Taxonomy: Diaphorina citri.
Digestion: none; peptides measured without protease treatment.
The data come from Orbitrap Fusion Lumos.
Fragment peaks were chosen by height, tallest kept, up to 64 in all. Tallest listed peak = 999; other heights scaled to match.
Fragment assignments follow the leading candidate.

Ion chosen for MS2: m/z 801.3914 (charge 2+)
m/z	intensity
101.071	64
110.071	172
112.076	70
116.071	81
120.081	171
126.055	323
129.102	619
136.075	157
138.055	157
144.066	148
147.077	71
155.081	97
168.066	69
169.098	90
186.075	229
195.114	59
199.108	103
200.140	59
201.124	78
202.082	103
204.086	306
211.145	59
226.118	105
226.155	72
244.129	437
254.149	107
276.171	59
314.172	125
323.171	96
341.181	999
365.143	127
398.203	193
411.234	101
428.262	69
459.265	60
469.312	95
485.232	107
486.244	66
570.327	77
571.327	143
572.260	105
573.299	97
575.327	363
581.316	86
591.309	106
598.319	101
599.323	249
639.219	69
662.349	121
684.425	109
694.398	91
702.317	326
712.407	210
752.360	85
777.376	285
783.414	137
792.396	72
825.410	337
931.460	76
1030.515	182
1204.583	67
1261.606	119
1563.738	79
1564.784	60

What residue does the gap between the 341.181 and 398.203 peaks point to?
A gap of 57.022 fits glycine (G), residue mass 57.021.

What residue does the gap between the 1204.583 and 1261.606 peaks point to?
That is a gap of 57.023, so it matches glycine (G) (residue mass 57.021).

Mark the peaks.
ion	m/z
y1 +Q	147.08
y2 +P	244.13
y3 +P	341.18
y4 +G	398.20
y5 +S	485.23
y6 +S	572.26
y9 +PGV	825.41
b5	591.31
b6 +A	662.35
b7 +D	777.38
b9 +PG	931.46
b10 +V	1030.52
b12 +SS	1204.58
b13 +G	1261.61
y2-18	226.12
y3-18	323.17
b5-18	573.30
precursor-18(2+)	792.40
PGV internal	254.15
Q immonium	101.07
F immonium	120.08

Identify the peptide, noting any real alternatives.
SDFKLADPGVSSGPPQ [99%]

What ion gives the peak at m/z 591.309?
The peak at m/z 591.309 is the ion b5, which here means the first 5 residues (SDFKL), charge 1+.